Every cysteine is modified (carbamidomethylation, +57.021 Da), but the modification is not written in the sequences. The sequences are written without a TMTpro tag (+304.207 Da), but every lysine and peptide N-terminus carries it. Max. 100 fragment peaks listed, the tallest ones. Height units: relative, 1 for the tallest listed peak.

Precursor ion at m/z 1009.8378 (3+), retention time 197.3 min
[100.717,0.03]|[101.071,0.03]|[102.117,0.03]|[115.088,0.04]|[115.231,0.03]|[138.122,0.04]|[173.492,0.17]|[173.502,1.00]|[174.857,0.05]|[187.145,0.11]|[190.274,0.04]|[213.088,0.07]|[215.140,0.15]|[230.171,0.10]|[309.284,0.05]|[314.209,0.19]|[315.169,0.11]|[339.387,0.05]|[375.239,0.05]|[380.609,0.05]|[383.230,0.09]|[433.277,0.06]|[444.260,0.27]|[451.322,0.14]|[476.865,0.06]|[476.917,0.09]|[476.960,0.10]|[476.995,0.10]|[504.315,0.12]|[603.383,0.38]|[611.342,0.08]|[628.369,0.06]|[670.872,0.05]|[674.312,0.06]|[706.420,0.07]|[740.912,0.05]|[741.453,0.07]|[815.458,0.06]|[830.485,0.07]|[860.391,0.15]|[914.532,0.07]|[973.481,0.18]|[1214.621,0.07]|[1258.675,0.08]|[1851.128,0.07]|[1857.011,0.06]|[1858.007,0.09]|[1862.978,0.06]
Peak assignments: 444.260 [y(4)+], 674.312 [y(6)+], 860.391 [y(7)+], 973.481 [y(8)+], 1214.621 [y(10)+], 433.277 [b(1)+], 504.315 [b(2)+], 603.383 [b(3)+], 815.458 [b(5)+], 914.532 [b(6)+], 1258.675 [b(9)+], 315.169 [internal VNT], 101.071 [immonium Q]
Match: QAVPDVNTEPSQNEQIIWDDPTAR 90%
Formula: C124[13C]7H204N34[15N]2O46
Explained intensity: 32%
Bonds covered: 11 of 23
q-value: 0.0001
From protein: DNA topoisomerase 2-binding protein 1 (Topbp1, Q6ZQF0)
Protein positions: 1130-1153
Protein's organism: Mus musculus
Residues the ladder does not order: P4-D5, N7-E9, P10-E14, Q15-I16, P21-R24

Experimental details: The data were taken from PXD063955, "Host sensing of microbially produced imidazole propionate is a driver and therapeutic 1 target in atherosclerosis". The sample was taken from Mus musculus. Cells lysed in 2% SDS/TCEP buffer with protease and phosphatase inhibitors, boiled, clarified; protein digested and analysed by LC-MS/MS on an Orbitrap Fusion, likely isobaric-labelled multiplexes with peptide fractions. Proteolysis: trypsin. Spectra were acquired by HCD fragmentation; the instrument was Orbitrap Fusion.